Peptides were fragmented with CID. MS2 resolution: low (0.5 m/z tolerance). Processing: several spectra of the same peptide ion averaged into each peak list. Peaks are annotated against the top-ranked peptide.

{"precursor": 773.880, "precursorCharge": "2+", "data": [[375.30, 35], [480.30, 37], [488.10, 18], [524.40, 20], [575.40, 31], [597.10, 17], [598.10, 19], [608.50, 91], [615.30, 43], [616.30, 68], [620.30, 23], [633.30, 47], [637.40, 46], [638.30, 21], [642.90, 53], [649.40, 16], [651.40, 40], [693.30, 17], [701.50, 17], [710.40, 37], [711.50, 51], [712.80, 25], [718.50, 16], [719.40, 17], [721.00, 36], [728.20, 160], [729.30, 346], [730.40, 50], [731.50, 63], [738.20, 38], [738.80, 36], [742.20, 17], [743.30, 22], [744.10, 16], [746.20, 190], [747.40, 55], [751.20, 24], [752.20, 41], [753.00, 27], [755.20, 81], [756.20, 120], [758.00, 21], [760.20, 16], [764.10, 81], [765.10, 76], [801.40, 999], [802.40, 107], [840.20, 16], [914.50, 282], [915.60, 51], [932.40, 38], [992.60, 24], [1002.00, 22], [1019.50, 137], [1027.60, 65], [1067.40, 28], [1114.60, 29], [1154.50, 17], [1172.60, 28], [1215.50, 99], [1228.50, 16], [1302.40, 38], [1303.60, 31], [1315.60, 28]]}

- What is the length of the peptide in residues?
  It has 14 residues.

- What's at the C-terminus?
  R, that is, arginine.

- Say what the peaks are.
  y3 +EAR	375.30
y5 +SI	575.40
y7 +PE	801.40
y8 +L	914.50
y9 +L	1027.60
y10 +S	1114.60
y12 +SN	1315.60
b6	633.30
b7 +L	746.20
b11	1172.60
b6-H2O	615.30
b6-NH3	616.30
b7-H2O	728.20
b7-NH3	729.30
b7-NH3 isotope	730.40
y7 isotope	802.40
y8 isotope	915.60

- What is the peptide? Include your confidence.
  AC[Carbamidomethyl]SNSLLPESIEAR (confidence 0.99)

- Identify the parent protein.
  ER membrane protein complex subunit 3 (SPBC1711.03, Q9P787), residues 62 to 75.